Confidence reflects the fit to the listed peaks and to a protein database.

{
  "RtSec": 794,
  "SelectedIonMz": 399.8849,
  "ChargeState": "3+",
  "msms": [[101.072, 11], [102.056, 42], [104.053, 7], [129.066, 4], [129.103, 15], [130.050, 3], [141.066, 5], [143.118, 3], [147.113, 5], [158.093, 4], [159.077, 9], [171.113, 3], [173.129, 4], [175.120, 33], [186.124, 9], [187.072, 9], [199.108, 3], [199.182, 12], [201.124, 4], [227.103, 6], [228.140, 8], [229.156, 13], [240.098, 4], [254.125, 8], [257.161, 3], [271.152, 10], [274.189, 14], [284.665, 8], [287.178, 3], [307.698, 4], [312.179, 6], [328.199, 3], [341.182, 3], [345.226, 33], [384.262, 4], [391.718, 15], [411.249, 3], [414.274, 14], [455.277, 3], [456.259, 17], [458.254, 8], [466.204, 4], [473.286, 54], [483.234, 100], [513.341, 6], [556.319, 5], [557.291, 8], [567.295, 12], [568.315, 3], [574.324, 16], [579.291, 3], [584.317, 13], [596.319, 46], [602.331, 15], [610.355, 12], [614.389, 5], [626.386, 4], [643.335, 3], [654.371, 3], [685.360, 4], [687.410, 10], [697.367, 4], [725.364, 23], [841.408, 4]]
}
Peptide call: NRPDLEQAVR
P(correct): 99%
Mods: none
Bonds covered: 7 of 9
Measured neutral mass: 1196.633 Da
Cleavage: one end was not made by the enzyme
Residues the ladder does not order: N1-R2, P3-D4
Marked peaks: 483.234 (b4), 473.286 (y4), 596.319 (b5), 102.056 (Imm-E), 345.226 (y3), 175.120 (y1), 725.364 (b6), 456.259 (y4-NH3), 602.331 (y5), 274.189 (y2), 584.317 (y5-H2O), 101.072 (Imm-Q), 271.152 (b2), 254.125 (b2-NH3), 158.093 (y1-NH3), 697.367 (a6), 466.204 (b4-NH3), 328.199 (y3-NH3), 143.118 (AV-CO internal), 455.277 (y4-H2O), 579.291 (b5-NH3), 257.161 (y2-NH3), 171.113 (AV internal)

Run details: The sample was sourced from Desulfofundulus sp. TPOSR. Sample conditions: strain: TPOSR (DSM 110707); genome: GCF_011393055.1; material: cells; treatment: methanol (20 mM) as electron donor; time: mid-exponential phase. The protein sample was treated with trypsin for digestion. Run on Orbitrap Exploris 480, fragmented with HCD.